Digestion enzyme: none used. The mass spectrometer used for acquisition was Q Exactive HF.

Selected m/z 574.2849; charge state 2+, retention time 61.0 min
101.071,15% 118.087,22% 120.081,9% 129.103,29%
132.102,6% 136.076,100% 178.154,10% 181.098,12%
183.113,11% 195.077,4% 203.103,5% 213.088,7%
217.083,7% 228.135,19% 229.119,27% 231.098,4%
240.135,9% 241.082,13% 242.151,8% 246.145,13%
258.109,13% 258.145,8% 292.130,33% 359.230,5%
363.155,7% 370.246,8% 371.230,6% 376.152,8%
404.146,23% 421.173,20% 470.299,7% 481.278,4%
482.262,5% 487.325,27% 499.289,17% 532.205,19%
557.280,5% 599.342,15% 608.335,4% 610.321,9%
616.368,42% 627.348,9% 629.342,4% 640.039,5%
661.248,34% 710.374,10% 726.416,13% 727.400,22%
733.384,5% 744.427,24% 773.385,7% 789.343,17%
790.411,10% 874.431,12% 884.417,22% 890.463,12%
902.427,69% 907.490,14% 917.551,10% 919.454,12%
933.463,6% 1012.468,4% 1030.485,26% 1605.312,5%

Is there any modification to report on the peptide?
Yes, specifically cyclisation to pyroglutamate on the N-terminus.

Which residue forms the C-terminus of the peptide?
Valine, symbol V.

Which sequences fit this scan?
1. [Gln->pyro-Glu]-QEYQEKLQV 99%

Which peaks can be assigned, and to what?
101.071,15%[Q immonium] 118.087,22%[y1] 120.081,9%[n/a] 129.103,29%[n/a]
132.102,6%[n/a] 136.076,100%[Y immonium] 178.154,10%[n/a] 181.098,12%[n/a]
183.113,11%[n/a] 195.077,4%[n/a] 203.103,5%[n/a] 213.088,7%[a2]
217.083,7%[n/a] 228.135,19%[y2-H2O] 229.119,27%[y2-NH3] 231.098,4%[n/a]
240.135,9%[internal-EK-H2O] 241.082,13%[b2] 242.151,8%[internal-LQ] 246.145,13%[y2]
258.109,13%[internal-QE] 258.145,8%[internal-EK] 292.130,33%[internal-YQ] 359.230,5%[y3]
363.155,7%[n/a] 370.246,8%[internal-KLQ] 371.230,6%[internal-EKL] 376.152,8%[a3]
404.146,23%[b3] 421.173,20%[internal-EYQ] 470.299,7%[y4-NH3] 481.278,4%[n/a]
482.262,5%[n/a] 487.325,27%[y4] 499.289,17%[internal-QEKL] 532.205,19%[b4]
557.280,5%[n/a] 599.342,15%[y5-NH3] 608.335,4%[n/a] 610.321,9%[n/a]
616.368,42%[y5] 627.348,9%[n/a] 629.342,4%[n/a] 640.039,5%[n/a]
661.248,34%[b5] 710.374,10%[n/a] 726.416,13%[y6-H2O] 727.400,22%[y6-NH3]
733.384,5%[n/a] 744.427,24%[y6] 773.385,7%[n/a] 789.343,17%[b6]
790.411,10%[n/a] 874.431,12%[a7] 884.417,22%[b7-H2O] 890.463,12%[y7-NH3]
902.427,69%[b7] 907.490,14%[y7] 917.551,10%[n/a] 919.454,12%[n/a]
933.463,6%[n/a] 1012.468,4%[b8-H2O] 1030.485,26%[b8] 1605.312,5%[n/a]

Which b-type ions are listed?
b2, b3, b4, b5, b6, b7 and b8.

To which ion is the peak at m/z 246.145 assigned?
Ion: y2. m/z: 246.145. Corresponds to the last 2 residues (QV), charge 1+.

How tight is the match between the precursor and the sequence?
Theoretical m/z 574.2851; mass error -0.4 ppm.